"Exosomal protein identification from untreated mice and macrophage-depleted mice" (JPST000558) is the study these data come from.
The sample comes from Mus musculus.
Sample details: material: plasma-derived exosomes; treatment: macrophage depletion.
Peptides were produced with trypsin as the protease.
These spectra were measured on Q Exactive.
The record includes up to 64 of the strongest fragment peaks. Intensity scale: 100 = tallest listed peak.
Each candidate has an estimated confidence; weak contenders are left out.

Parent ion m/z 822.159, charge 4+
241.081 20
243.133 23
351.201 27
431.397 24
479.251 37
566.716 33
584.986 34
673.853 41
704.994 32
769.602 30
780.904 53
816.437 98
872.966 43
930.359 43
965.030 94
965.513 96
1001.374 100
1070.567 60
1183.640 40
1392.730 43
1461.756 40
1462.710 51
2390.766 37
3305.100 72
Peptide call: ELAC[Carbamidomethyl]DDPEAEQVALLAVDYLNNHLLQGFK
Estimated confidence: fairly high
Molecular formula: C145H225N37O48S | Monoisotopic mass: 3284.6023 Da | Backbone bonds with an ion: 13 of 28 | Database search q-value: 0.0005 | Source protein: Alpha-2-HS-glycoprotein (Ahsg, P29699) | Protein positions: 29-57 | Taxon: Mus musculus | Neutral mass: 3284.607 Da
What each peak is: 243.133 is b2, 351.201 is y3, 479.251 is y4, 673.853 is y11²⁺, 780.904 is y13²⁺, 816.437 is y14²⁺, 872.966 is y15²⁺, 930.359 is b8, 965.030 is y17²⁺, 1001.374 is b9, 1070.567 is y9, 1183.640 is y10, 1461.756 is y12